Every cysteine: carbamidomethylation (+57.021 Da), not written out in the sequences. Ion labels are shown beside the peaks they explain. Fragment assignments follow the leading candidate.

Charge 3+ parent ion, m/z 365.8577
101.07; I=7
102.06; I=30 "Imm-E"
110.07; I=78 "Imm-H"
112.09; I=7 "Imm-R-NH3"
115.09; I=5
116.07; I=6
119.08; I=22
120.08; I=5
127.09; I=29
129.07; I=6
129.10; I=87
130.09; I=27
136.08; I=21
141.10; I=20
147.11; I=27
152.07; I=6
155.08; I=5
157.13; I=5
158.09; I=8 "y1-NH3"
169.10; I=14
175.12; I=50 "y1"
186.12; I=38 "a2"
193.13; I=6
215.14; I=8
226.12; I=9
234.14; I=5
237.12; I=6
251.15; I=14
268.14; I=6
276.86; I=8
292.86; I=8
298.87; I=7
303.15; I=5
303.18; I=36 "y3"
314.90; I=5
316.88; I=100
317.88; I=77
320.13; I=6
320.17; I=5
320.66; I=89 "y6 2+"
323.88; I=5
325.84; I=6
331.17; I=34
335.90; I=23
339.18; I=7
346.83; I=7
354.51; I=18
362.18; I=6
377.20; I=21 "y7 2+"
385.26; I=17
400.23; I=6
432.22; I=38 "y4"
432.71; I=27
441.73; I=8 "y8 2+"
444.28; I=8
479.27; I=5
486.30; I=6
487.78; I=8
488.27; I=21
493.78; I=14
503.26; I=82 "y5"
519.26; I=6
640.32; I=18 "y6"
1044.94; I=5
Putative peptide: NVEIHAEGAR (prob. 99%)
Chemical formula: C45H74N16O16
Monoisotopic mass: 1094.5469 Da
Neutral mass: 1094.551 Da
Order taken from the database: N1-V2, G8-A9

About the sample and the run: Organisms in this study: Homo sapiens and Mus musculus. Sample details: material: iPSC-derived cardiomyocytes; time: day 39 of differentiation; extract: mitochondria-enriched protein extract. Proteins were proteolysed with trypsin. The measurements were made on Q Exactive.